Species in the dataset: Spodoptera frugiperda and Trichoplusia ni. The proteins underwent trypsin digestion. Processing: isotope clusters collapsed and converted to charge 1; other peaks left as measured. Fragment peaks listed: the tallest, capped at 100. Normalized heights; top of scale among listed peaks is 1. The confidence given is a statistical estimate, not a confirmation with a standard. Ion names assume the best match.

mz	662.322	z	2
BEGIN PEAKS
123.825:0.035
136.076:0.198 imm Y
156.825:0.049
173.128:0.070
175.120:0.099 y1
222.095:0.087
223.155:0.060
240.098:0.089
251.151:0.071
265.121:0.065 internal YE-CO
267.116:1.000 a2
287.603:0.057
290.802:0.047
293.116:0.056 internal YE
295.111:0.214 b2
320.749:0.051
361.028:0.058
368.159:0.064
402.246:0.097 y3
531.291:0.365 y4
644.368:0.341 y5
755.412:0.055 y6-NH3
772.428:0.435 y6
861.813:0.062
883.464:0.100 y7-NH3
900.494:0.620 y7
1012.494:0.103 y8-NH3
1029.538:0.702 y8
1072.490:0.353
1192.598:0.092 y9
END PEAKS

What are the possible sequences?
1. MYEQQLENLR - confident, 99%

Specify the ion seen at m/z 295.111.
mz=295.111; ion=b2; description=the first 2 residues (MY), charge 1+

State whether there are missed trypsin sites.
It has none.

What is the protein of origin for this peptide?
Charged multivesicular body protein 5 (Vps60, A0A1V0JHU4, Spodoptera frugiperda), residues 74 to 83; the same sequence is also encoded elsewhere (other genes: 2).